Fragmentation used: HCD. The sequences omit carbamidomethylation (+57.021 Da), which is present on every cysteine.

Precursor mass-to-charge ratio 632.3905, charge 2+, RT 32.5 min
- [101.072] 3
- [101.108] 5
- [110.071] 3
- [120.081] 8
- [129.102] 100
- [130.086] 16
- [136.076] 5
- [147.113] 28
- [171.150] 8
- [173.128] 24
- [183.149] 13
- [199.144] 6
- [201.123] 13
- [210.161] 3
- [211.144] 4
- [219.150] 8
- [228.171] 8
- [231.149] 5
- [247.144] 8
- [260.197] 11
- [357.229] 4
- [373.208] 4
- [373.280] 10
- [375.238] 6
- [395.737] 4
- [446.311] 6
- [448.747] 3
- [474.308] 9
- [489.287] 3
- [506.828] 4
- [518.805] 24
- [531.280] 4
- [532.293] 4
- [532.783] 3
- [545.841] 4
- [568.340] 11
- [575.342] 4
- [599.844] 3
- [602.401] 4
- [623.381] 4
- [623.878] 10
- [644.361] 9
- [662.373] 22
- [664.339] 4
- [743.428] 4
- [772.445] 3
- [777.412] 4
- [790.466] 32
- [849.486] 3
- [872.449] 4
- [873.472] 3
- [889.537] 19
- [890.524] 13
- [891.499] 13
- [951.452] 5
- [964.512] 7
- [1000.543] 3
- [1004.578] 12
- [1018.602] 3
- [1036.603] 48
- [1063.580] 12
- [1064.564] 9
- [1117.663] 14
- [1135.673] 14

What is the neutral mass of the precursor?
Subtract 1.00728 from the m/z and multiply the result by 2: 1262.766 Da.

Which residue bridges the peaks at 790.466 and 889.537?
Gap 99.071: valine (V), residue mass 99.068.

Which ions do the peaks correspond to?
* 101.108 = a1
* 120.081 = imm(F)
* 129.102 = y1-H2O
* 130.086 = y1-NH3
* 147.113 = y1
* 210.161 = b2-H2O
* 211.144 = b2-NH3
* 219.150 = int VF-CO
* 228.171 = b2
* 247.144 = int VF
* 260.197 = y2
* 357.229 = b3-H2O
* 373.280 = y3
* 375.238 = b3
* 395.737 = y7 2+
* 446.311 = a4
* 474.308 = b4
* 518.805 = y9 2+
* 568.340 = y10 2+
* 575.342 = y5
* 602.401 = b5
* 623.381 = precursor-H2O 2+
* 623.878 = precursor-NH3 2+
* 644.361 = y6-H2O
* 662.373 = y6
* 790.466 = y7
* 889.537 = y8
* 891.499 = b8
* 1004.578 = b9
* 1018.602 = y9-H2O
* 1036.603 = y9
* 1117.663 = b10
* 1135.673 = y10

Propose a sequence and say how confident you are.
KVFVKSSDLLK - 0.99